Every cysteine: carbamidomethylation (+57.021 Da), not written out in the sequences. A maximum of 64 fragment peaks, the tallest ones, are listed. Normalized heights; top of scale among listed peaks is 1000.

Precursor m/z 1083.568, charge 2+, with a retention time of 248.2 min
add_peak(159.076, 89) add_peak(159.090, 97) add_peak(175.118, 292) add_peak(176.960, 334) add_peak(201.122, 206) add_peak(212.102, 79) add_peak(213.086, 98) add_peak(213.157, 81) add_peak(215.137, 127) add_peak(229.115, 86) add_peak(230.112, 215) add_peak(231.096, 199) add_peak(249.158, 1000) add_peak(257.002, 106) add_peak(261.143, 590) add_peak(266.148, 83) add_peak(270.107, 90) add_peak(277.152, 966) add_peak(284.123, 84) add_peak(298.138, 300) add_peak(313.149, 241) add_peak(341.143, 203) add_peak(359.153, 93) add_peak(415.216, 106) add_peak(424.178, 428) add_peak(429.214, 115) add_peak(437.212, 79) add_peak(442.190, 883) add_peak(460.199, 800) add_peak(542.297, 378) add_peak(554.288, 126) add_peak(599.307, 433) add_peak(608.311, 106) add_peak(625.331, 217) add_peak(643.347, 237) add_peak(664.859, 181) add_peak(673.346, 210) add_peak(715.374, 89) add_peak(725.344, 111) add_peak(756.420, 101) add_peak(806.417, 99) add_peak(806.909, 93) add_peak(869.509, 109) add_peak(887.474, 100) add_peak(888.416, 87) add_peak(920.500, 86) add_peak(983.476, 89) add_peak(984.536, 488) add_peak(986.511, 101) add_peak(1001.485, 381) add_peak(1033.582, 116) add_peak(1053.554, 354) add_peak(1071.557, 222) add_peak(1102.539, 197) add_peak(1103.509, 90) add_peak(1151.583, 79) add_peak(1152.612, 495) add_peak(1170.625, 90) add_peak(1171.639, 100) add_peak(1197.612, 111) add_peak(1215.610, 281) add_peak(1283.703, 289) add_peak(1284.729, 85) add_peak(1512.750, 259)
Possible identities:
1) ETGATPPAYITILDSVIYLE, probability 90%
Modifications: none
Calculated monoisotopic mass: 2165.1144 Da
Explained intensity: 36%
Bonds covered: 9 of 19
Measured neutral mass: 2165.121 Da
Peptide ends: one end was not made by the enzyme
Stretches of unproven order: E1-T2, G3-A4, P6-A8, L13-Y18, L19-E20
Fragment annotation:
- 212.10: internal TGA-H2O
- 213.09: b2-H2O
- 230.11: internal TGA
- 231.10: b2
- 261.14: y2
- 266.15: internal PPA
- 270.11: b3-H2O
- 341.14: b4-H2O
- 359.15: b4
- 415.22: internal LDSV
- 442.19: b5-H2O
- 460.20: b5
- 542.30: internal PPAYI
- 725.34: b8
- 888.42: b9
- 983.48: b10-H2O
- 1001.49: b10
- 1102.54: b11
- 1197.61: b12-H2O
- 1215.61: b12
- 1512.75: b15-H2O

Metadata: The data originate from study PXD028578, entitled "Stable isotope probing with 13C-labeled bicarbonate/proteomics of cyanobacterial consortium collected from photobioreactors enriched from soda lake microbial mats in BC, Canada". Sample from Phormidium sp. OSCR. Recorded for this sample: material: cell pellet; treatment: 13C-bicarbonate (2% 13C); setting: stirred photobioreactor, 16:8 h light:dark. For digestion, trypsin was used. Instrument: Q Exactive, HCD.